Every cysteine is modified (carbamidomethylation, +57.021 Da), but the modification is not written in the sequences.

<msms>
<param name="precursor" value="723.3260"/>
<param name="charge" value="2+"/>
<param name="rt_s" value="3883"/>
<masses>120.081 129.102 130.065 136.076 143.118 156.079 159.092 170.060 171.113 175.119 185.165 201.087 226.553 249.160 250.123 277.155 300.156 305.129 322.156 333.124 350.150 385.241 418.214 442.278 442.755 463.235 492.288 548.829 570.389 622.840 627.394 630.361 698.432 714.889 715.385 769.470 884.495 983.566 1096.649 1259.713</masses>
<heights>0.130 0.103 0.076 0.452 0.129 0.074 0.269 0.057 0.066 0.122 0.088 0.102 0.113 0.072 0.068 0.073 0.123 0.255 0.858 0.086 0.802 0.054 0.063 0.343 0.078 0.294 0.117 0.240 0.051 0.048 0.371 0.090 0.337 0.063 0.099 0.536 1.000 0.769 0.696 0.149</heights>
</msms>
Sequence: no reliable match
Measured neutral mass: 1444.637 Da

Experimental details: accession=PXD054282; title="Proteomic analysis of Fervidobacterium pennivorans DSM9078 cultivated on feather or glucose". Taxonomy: Fervidobacterium pennivorans DSM 9078. Experimental condition: strain: DSM 9078; genome: CP003260. Enzyme: trypsin. The spectra were recorded on Orbitrap Exploris 480.